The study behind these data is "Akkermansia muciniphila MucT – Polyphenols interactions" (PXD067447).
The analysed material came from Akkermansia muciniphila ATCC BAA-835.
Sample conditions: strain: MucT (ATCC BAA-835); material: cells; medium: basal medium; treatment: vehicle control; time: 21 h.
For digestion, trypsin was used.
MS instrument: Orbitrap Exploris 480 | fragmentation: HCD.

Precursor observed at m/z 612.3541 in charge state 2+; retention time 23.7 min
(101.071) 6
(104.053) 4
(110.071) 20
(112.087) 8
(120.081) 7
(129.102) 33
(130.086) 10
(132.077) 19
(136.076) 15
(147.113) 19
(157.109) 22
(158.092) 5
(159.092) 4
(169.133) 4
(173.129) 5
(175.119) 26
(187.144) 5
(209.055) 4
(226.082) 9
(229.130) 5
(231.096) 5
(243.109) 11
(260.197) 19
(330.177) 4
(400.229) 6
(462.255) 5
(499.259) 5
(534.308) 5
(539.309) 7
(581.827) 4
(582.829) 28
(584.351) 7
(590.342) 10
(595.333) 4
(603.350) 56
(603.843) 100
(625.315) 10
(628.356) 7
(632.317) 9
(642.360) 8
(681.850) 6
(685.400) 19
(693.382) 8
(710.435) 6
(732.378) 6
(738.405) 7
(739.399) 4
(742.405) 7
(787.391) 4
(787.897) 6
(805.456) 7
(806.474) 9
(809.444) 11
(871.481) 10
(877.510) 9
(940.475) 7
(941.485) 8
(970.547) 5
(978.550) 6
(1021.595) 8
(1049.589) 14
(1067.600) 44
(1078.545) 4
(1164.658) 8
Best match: RPVWPGIATAR - 0.99
Molecular formula: C56H90N18O13
Theoretical neutral mass: 1222.6935 Da
Precursor mass error: +0.1 ppm
Species: Akkermansia muciniphila
Order not shown by the fragments: P5-G6
Fragment ions: 112.09 [immonium R-NH3]; 157.11 [y1-H2O]; 158.09 [y1-NH3]; 159.09 [immonium W]; 175.12 [y1]; 229.13 [y2-NH3]; 330.18 [y3-NH3]; 400.23 [y4-H2O]; 534.31 [y10^2+]; 539.31 [b4]; 603.35 [p-H2O^2+]; 603.84 [p-NH3^2+]; 685.40 [y7]; 693.38 [b6]; 806.47 [b7]; 871.48 [y8]; 877.51 [b8]; 970.55 [y9]; 978.55 [b9]; 1021.60 [a10]; 1049.59 [b10]; 1067.60 [y10]
Probable second peptide in the scan: NQQTVANHMAIYSDLK [z=3] - 147.11 [y1]; 243.11 [b2]; 260.20 [y2]; 462.26 [y4]; 625.32 [y5]; 738.41 [y6]; 809.44 [y7]; 940.48 [y8]